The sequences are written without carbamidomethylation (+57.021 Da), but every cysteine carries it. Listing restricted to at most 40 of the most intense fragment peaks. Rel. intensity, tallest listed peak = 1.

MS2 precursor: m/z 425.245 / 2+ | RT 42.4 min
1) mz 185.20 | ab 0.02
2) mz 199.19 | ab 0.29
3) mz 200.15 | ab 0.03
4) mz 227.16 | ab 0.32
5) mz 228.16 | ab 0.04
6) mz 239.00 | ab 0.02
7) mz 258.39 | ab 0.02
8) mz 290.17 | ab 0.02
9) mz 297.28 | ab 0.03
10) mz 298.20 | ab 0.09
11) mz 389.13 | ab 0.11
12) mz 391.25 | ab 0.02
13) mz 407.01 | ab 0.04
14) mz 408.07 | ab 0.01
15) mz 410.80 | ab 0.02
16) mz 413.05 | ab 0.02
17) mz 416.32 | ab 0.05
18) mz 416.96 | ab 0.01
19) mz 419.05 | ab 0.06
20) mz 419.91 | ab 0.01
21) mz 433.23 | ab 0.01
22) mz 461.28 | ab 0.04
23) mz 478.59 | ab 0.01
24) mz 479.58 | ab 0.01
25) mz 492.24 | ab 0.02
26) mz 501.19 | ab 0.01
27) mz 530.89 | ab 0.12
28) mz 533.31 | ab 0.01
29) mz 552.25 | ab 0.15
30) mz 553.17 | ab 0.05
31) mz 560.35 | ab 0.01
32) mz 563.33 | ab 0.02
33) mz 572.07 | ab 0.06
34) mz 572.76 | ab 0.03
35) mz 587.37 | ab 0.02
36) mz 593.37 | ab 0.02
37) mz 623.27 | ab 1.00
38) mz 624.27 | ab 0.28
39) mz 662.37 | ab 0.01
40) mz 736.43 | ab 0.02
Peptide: LLAYVDR [high]
Calculated monoisotopic mass: 848.4756 Da; Intensity explained: 77%; Backbone bonds with an ion: 5 of 6; Protein match: ATP synthase subunit alpha (atpA, P0ABB2); Observed mass: 848.475 Da
Peak assignments:
1) mz 185.20 | ab 0.02 | assignment none
2) mz 199.19 | ab 0.29 | assignment a2
3) mz 200.15 | ab 0.03 | assignment none
4) mz 227.16 | ab 0.32 | assignment b2
5) mz 228.16 | ab 0.04 | assignment none
6) mz 239.00 | ab 0.02 | assignment none
7) mz 258.39 | ab 0.02 | assignment none
8) mz 290.17 | ab 0.02 | assignment y2
9) mz 297.28 | ab 0.03 | assignment none
10) mz 298.20 | ab 0.09 | assignment b3
11) mz 389.13 | ab 0.11 | assignment y3
12) mz 391.25 | ab 0.02 | assignment none
13) mz 407.01 | ab 0.04 | assignment none
14) mz 408.07 | ab 0.01 | assignment none
15) mz 410.80 | ab 0.02 | assignment none
16) mz 413.05 | ab 0.02 | assignment none
17) mz 416.32 | ab 0.05 | assignment precursor-H2O²⁺
18) mz 416.96 | ab 0.01 | assignment none
19) mz 419.05 | ab 0.06 | assignment none
20) mz 419.91 | ab 0.01 | assignment none
21) mz 433.23 | ab 0.01 | assignment none
22) mz 461.28 | ab 0.04 | assignment b4
23) mz 478.59 | ab 0.01 | assignment none
24) mz 479.58 | ab 0.01 | assignment none
25) mz 492.24 | ab 0.02 | assignment none
26) mz 501.19 | ab 0.01 | assignment none
27) mz 530.89 | ab 0.12 | assignment none
28) mz 533.31 | ab 0.01 | assignment none
29) mz 552.25 | ab 0.15 | assignment y4
30) mz 553.17 | ab 0.05 | assignment y4 iso1
31) mz 560.35 | ab 0.01 | assignment b5
32) mz 563.33 | ab 0.02 | assignment none
33) mz 572.07 | ab 0.06 | assignment none
34) mz 572.76 | ab 0.03 | assignment none
35) mz 587.37 | ab 0.02 | assignment none
36) mz 593.37 | ab 0.02 | assignment none
37) mz 623.27 | ab 1.00 | assignment y5
38) mz 624.27 | ab 0.28 | assignment y5 iso1
39) mz 662.37 | ab 0.01 | assignment none
40) mz 736.43 | ab 0.02 | assignment y6

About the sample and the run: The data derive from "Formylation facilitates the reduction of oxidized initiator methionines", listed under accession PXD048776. Sample from Escherichia coli. Sample conditions: method: C18 nanoLC, Orbitrap Fusion Lumos, positive mode, DDA CID. Proteins were digested with trypsin. Fragmentation mode: CID. Fragments were measured at unit resolution, so match them within 0.5 m/z.